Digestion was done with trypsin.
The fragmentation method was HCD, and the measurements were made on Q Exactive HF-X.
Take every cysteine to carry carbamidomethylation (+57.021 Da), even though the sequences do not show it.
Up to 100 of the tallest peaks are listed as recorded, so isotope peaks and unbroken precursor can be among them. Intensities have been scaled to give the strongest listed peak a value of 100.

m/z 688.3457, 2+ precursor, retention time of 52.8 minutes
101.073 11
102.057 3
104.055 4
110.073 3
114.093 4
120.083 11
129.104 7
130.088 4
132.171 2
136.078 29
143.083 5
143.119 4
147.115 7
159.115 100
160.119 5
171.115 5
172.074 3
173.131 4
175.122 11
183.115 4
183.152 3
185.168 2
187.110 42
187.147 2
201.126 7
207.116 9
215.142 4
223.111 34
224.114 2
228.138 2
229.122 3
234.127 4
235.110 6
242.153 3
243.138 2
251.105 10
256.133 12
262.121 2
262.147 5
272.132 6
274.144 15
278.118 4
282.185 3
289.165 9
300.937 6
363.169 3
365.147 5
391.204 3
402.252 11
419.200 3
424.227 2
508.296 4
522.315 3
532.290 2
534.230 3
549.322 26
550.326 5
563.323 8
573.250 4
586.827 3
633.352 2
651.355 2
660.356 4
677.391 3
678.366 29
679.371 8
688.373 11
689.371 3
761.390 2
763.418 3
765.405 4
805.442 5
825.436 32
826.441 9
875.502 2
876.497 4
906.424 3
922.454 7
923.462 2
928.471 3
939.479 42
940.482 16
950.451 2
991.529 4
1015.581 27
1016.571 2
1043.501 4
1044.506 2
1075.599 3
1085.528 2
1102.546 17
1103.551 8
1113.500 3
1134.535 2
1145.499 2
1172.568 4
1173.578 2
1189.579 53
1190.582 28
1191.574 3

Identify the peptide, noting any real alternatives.
* SVSYNFEFLNR: 99%

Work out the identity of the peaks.
m/z 175.122: y(1)
m/z 289.165: y(2)
m/z 402.252: y(3)
m/z 549.322: y(4)
m/z 678.366: y(5)
m/z 825.436: y(6)
m/z 939.479: y(7)
m/z 1102.546: y(8)
m/z 1189.579: y(9)
m/z 187.110: b(2)
m/z 274.144: b(3)
m/z 532.290: y(4)-NH3
m/z 660.356: y(5)-H2O
m/z 922.454: y(7)-NH3
m/z 1085.528: y(8)-NH3
m/z 256.133: b(3)-H2O
m/z 419.200: b(4)-H2O
m/z 534.230: b(5)-NH3
m/z 159.115: a(2)
m/z 223.111: int SY-CO
m/z 228.138: int LN
m/z 234.127: int NF-CO
m/z 251.105: int SY
m/z 262.121: int NF
m/z 278.118: int YN
m/z 102.057: imm E
m/z 120.083: imm F
m/z 136.078: imm Y
m/z 160.119: a(2) iso1
m/z 224.114: int SY-CO iso1
m/z 550.326: y(4) iso1
m/z 679.371: y(5) iso1
m/z 826.441: y(6) iso1
m/z 923.462: y(7)-NH3 iso1
m/z 940.482: y(7) iso1
m/z 1103.551: y(8) iso1
m/z 1190.582: y(9) iso1